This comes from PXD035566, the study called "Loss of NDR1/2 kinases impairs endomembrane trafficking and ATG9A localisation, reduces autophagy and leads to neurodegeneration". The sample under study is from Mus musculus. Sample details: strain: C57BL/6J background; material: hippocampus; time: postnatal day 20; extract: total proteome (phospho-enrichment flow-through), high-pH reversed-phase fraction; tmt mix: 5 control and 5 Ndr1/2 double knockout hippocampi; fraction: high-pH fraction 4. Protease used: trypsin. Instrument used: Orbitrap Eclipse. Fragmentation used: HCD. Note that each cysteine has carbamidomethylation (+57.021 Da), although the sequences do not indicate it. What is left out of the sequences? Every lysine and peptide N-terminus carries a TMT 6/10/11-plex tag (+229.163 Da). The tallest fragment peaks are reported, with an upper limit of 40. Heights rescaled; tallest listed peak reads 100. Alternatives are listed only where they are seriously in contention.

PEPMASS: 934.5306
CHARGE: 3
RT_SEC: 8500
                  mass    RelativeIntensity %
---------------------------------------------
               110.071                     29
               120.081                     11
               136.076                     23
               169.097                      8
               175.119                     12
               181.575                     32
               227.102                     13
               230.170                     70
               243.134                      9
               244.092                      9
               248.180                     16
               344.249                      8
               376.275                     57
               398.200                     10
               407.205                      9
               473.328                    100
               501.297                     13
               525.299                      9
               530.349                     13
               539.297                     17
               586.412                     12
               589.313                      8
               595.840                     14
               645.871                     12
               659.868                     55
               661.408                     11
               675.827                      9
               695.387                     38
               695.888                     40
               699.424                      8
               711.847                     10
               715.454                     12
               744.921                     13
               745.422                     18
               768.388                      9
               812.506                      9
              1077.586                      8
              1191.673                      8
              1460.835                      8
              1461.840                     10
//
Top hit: RQGLETYLQAVILENEELPK
P(correct): 90%
Other contenders: none close
Modifications: only the fixed ones
Molecular formula: C120[13C]8H211N29[15N]2O38
Calculated mass: 2800.5740 Da
Precursor mass error: -1.5 ppm
Bond coverage: 9 of 19
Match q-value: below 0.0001
Protein match: Sorting nexin-24 (Snx24, Q9CRB0)
Species: Mus musculus
Measured neutral mass: 2800.570 Da
Matched peaks: [(136.08, "imm Y"), (230.17, "intact tag"), (243.13, "int(LE)"), (244.09, "int(EN)"), (376.28, "y1"), (473.33, "y2"), (539.30, "b7++"), (586.41, "y3"), (595.84, "b8++"), (659.87, "b9++"), (695.39, "b10++"), (695.89, "b10++ M+1"), (715.45, "y4"), (744.92, "b11++"), (745.42, "b11++ M+1"), (1077.59, "b7")]